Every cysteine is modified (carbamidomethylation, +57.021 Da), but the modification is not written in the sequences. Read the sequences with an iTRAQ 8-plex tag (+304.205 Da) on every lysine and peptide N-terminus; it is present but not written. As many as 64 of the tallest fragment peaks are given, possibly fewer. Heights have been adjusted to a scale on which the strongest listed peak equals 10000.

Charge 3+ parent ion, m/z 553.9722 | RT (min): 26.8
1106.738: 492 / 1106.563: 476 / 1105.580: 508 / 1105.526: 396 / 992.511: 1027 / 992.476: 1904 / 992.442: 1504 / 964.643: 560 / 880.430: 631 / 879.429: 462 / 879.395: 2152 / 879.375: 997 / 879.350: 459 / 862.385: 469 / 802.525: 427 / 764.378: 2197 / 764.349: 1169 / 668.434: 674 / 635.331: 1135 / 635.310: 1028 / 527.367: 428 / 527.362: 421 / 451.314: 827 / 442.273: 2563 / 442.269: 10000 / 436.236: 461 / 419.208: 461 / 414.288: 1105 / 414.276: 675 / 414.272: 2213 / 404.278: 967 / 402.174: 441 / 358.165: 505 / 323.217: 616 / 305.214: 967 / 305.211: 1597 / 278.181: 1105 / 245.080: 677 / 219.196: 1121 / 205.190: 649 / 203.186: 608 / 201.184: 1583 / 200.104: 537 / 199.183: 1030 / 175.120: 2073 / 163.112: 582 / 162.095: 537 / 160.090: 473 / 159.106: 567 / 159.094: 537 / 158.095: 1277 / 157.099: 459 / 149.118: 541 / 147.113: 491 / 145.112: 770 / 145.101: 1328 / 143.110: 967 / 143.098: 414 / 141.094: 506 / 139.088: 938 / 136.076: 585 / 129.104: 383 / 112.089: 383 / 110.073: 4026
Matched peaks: immonium H = 110.07, y1-NH3 = 158.10, y1 = 175.12, b2^2+ = 278.18, whole tag = 305.21, IDE internal = 358.17, a1 = 414.28, y3-NH3 = 419.21, y3 = 436.24, b1 = 442.27, a2 = 527.36, y5 = 635.33, b3 = 668.43, y6 = 764.38, y7-NH3 = 862.39, y7 = 879.40, y8 = 992.48, y9 = 1105.58
Best candidate: HIIIDEAQNFR
Estimated confidence: 99%
Calculated mass: 1658.9047 Da | Mass error: -6.0 ppm | Matched intensity: 35% | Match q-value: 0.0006 | From protein: Schlafen family member 5 (SLFN5, A0ABI7ZX38) | Observed mass: 1658.895 Da | Order not fixed by the main ion series: A7-Q8, N9-F10

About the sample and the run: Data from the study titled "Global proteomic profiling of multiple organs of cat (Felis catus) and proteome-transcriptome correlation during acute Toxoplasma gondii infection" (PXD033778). Material from Felis catus was analysed. The sample: time: 7 days post-infection. Digestion: trypsin. The instrument was TripleTOF 5600.